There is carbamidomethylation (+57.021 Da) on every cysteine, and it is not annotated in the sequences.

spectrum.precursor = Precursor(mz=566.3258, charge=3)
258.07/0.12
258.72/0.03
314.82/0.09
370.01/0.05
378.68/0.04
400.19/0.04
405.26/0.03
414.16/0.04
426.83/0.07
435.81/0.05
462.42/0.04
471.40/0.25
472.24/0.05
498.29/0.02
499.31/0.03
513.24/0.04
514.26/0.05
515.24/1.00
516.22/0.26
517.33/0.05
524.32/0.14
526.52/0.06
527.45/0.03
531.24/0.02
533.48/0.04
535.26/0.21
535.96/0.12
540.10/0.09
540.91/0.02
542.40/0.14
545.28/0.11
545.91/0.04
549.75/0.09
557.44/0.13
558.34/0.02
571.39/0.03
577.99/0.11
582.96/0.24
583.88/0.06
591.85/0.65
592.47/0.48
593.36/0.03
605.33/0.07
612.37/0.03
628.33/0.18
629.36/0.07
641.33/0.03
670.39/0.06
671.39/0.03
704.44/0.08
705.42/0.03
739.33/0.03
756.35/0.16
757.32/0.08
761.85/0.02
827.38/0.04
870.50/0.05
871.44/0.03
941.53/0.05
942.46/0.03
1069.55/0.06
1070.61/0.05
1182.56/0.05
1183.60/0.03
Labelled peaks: 515.24 y4; 258.07 y4(2+); 628.33 y5; 314.82 y5(2+); 756.35 y6; 827.38 y7; 414.16 y7(2+); 514.26 y9(2+); 571.39 b5; 670.39 b6; 870.50 b8; 435.81 b8(2+); 941.53 b9; 471.40 b9(2+); 1069.55 b10; 535.26 b10(2+); 591.85 b11(2+); 761.85 b14(2+); 400.19 y3-H2O; 582.96 b11-H2O(2+); 516.22 y4 iso1; 629.36 y5 iso1; 671.39 b6 iso1; 871.44 b8 iso1; 942.46 b9 iso1; 1070.61 b10 iso1
Rank 1: KIDTIVSLAQLPENR [99%]
Modifications: none; Molecular formula: C74H129N21O24; Matched intensity: 60%; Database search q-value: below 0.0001; Protein match: SAM-dependent methyltransferase (B2M23_02640, A0AAC9QRE1); Residues: 27-41; Organism: Eubacterium limosum; Residues the ladder does not order: K1-I5, S7-L8, P12-N14

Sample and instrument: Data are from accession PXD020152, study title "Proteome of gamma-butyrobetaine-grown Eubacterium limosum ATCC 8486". Species sampled: Eubacterium limosum. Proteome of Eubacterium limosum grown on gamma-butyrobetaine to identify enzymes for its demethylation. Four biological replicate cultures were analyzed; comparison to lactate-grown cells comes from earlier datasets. Recorded for this sample: strain: ATCC 8486; genome: CP019962.1; material: cells; treatment: gamma-butyrobetaine as growth substrate; dose: 50 mM; medium: defined anaerobic low salt medium. Proteolytic enzyme: trypsin. Analysis was carried out on Orbitrap Fusion. Low-resolution MS/MS; allow 0.5 m/z on fragment masses.